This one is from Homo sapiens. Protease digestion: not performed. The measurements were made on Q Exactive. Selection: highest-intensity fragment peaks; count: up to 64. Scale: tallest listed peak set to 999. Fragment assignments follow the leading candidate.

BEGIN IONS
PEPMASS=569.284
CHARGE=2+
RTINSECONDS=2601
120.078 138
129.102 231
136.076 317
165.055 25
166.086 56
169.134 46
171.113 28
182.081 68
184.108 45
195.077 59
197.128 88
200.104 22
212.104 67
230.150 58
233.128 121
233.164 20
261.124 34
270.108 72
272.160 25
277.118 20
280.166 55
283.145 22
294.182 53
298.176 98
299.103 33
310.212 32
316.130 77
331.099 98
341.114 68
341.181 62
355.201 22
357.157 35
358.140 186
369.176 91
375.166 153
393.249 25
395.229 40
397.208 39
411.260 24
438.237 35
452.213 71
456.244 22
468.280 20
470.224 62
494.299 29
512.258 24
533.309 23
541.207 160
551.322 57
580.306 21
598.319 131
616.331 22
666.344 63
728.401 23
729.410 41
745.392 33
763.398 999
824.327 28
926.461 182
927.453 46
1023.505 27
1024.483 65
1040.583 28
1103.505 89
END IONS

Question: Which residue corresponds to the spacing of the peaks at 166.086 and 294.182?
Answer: Subtraction gives 128.096, which matches the residue mass of lysine (K) (128.095).

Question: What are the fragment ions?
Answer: y1 166.09, y2 294.18, y3 395.23, y4 494.30, y6 666.34, y7 763.40, y8 926.46, y9 1023.51, y9 2+ 512.26, b2 212.10, b3 375.17, y7-H2O 745.39, b2-NH3 195.08, b3-H2O 357.16, b3-NH3 358.14, a2 184.11, TK internal 230.15, PY-CO internal 233.13, PY internal 261.12, PGD internal 270.11, PGDV internal 369.18, PGDVT internal 470.22, PGDVTK internal 598.32, imm. F 120.08, imm. Y 136.08

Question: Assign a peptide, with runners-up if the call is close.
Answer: NPYPGDVTKF (firm, 99%)

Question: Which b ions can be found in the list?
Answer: b2 and b3.

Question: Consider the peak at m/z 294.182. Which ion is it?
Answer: Ion: y2. m/z: 294.182. Corresponds to the last 2 residues (KF), charge 1+.

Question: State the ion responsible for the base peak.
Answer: m/z 763.398, ion y7, the last 7 residues (PGDVTKF), charge 1+.

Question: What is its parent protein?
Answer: Ubiquitin-associated protein 2 (UBAP2, Q5T6F2), residues 860 to 869.